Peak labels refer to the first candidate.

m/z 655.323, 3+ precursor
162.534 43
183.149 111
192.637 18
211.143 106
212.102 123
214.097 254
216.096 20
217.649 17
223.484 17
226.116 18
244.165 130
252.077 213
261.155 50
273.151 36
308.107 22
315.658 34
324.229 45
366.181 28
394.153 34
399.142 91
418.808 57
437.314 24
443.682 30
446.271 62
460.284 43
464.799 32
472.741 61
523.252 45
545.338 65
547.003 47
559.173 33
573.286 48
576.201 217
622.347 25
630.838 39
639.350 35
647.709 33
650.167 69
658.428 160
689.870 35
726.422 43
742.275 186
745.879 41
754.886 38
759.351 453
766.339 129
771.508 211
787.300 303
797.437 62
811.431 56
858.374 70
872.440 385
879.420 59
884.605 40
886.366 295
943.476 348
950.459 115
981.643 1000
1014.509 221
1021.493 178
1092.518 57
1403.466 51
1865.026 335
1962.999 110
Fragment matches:
- 261.16: y(2)
- 315.66: b(7)(2+)
- 523.25: y(4)
- 573.29: b(6)
- 759.35: b(8)
- 766.34: y(6)
- 872.44: b(9)
- 879.42: y(7)
- 943.48: b(10)
- 950.46: y(8)
- 1014.51: b(11)
- 1021.49: y(9)
- 1092.52: y(10)
Matches:
1. HGHAGIGELAAALNEFDNK - 99%
Protein match: Catenin alpha-2 (ctnna2, A0A6P6Q9Q2); Protein positions: 268-286

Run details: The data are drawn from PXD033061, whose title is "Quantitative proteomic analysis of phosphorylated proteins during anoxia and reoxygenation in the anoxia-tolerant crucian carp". Organism(s): Carassius carassius. Sample conditions: material: brain; extract: phosphopeptides (TiO2 enrichment). Proteins were digested with trypsin. The spectra were recorded on Q Exactive.